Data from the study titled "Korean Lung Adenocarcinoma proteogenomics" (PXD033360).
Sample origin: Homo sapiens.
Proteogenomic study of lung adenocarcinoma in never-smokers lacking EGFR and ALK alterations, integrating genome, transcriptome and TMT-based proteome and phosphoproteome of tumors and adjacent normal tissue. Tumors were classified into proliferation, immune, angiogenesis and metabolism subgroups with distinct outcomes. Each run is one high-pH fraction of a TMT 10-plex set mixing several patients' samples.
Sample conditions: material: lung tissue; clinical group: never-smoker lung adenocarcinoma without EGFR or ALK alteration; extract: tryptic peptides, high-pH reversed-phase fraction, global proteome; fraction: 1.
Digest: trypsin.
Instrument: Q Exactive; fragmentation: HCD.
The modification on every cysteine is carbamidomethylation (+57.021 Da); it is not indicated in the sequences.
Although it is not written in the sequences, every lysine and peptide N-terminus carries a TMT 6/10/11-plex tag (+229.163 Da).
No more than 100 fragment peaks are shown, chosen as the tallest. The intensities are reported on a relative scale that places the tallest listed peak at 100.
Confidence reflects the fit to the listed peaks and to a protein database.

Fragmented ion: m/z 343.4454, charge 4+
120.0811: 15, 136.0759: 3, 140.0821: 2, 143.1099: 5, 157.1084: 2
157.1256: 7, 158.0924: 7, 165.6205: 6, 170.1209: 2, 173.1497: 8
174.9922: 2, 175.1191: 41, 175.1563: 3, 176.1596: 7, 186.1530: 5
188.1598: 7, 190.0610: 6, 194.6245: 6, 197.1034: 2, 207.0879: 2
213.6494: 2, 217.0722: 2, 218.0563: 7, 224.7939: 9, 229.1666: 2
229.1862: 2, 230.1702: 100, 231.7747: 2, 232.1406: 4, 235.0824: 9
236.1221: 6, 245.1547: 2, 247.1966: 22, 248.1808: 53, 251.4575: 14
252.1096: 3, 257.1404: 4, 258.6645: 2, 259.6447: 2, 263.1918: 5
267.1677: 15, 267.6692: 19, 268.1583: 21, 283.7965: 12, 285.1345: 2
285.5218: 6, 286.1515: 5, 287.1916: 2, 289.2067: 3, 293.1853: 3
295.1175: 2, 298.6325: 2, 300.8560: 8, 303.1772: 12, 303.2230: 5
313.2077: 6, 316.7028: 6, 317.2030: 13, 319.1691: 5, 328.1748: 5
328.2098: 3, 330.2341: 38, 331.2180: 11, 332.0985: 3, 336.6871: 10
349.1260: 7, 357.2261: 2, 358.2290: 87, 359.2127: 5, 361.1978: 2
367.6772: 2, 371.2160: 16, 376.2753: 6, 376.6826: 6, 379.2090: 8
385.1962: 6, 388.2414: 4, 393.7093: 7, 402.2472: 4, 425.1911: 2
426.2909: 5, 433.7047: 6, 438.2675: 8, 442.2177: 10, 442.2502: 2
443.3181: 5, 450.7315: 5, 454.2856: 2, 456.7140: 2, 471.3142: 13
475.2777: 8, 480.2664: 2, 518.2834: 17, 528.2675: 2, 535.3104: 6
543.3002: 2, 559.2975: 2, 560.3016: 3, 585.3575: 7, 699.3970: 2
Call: QLNNHFGRR
Probability: 0.99
Modified residues: only the fixed ones
Elemental formula: C56[13C]4H96N21[15N]O15
Monoisotopic mass: 1369.7530 Da
Error: -0.4 ppm
Bonds covered: 8 of 8
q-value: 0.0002
Species: Homo sapiens
Peaks accounted for:
imm F	120.0811
y1-18	157.1084
y1-17	158.0924
y1	175.1191
y3(2+)	194.6245
y5(3+)	224.7939
cleaved tag	230.1702
int(NH)	252.1096
int(HF-28)	257.1404
y4-17(2+)	259.6447
y4(2+)	268.1583
int(HF)	285.1345
y2-18	313.2077
y5-17(2+)	328.1748
a1	330.2341
y2	331.2180
y5(2+)	336.6871
b1	358.2290
int(FGR)	361.1978
y3-17	371.2160
y6-17(2+)	385.1962
y3	388.2414
y6(2+)	393.7093
y7-17(2+)	442.2177
a2	443.3181
y7(2+)	450.7315
b2-17	454.2856
b2	471.3142
y4-17	518.2834
y4	535.3104
b3	585.3575
b4	699.3970